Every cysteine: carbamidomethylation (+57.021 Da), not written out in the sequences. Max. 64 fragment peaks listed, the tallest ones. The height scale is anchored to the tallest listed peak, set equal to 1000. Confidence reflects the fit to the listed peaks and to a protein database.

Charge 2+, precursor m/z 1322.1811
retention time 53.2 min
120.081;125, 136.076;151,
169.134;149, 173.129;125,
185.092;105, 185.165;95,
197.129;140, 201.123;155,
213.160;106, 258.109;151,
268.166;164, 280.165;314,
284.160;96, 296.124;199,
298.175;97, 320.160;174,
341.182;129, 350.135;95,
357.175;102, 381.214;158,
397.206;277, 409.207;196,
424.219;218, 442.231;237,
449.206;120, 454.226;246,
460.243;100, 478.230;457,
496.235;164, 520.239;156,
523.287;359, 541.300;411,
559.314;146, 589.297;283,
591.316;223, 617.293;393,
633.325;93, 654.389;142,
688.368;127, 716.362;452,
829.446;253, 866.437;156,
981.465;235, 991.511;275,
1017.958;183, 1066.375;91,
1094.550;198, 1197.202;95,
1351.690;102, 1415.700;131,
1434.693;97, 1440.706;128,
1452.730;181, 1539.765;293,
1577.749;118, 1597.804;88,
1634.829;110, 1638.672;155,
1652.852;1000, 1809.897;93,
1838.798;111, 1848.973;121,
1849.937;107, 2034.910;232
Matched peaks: 991.51 y10; 201.12 b2; 460.24 b5; 559.31 b6; 1440.71 b15; 1539.77 b16; 1652.85 b17; 1848.97 b19; 284.16 b3-H2O; 341.18 b4-H2O; 442.23 b5-H2O; 541.30 b6-H2O; 654.39 b7-H2O; 1634.83 b17-H2O; 866.44 b18-H2O 2+; 173.13 a2; 258.11 internal-AEG; 268.17 internal-PVA; 320.16 internal-GYV; 350.14 internal-EGY; 357.18 internal-VAEG; 397.21 internal-PVAE; 449.21 internal-EGYV; 617.29 internal-PVAEGY; 136.08 imm(Y)
Best hit: SLTGTVIDSGDGVTHVIPVAEGYVIGS, 0.90
PTMs: none
Elemental formula: C116H187N29O41
Monoisotopic mass: 2642.3439 Da
Share of listed intensity explained: 43%
Cleavages seen: 7 of 26
Protein match: Actin-related protein 3 (ARP3, P47117)
Taxon: Saccharomyces cerevisiae

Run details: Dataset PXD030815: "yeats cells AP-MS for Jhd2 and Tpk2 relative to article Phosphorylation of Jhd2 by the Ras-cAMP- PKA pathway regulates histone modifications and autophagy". The biological material was derived from Saccharomyces cerevisiae. The sample was digested using trypsin. The instrument in this experiment was Q Exactive HF; ions were fragmented by HCD.